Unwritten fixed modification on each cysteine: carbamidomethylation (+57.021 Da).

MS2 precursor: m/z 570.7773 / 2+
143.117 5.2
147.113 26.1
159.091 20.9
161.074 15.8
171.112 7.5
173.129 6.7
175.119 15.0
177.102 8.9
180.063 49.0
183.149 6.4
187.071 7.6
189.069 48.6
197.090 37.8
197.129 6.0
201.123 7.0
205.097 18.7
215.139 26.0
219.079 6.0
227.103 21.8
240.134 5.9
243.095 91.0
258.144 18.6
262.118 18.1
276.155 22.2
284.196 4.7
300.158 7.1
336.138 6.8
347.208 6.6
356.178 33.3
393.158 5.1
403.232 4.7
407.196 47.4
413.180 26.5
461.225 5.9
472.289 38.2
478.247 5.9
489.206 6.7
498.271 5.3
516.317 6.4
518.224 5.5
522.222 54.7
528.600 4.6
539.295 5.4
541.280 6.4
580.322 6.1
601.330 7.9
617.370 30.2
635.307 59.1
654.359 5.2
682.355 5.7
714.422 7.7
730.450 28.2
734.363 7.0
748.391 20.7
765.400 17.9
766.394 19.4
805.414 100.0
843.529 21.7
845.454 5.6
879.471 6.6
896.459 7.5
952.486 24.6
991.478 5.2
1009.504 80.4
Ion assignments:
y1 +K: 147.11
y2 +E: 276.16
y3 +M: 407.20
y4 +D: 522.22
y5 +L: 635.31
y6 +L: 748.39
y7 +G: 805.41
y8 +F: 952.49
y9 +G: 1009.50
b2 +MG: 189.07
b3 +F: 336.14
b4 +G: 393.16
y2-H2O: 258.14
a2: 161.07
internal GL-CO: 143.12
internal GL: 171.11
internal GF-CO: 177.10
internal GF: 205.10
internal GFG: 262.12
internal GLL: 284.20
Top candidate: MGFGLLDMEK
How sure: 99%
PTMs: none | Theoretical neutral mass: 1139.5355 Da | Explained intensity: 47% | Bond coverage: 9 of 9 | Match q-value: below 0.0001 | Species: Bdellovibrio bacteriovorus | Observed mass: 1139.540 Da | Order not fixed by the main ion series: none

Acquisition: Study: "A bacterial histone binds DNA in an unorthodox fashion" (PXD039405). Digest: trypsin. Fragmentation = HCD.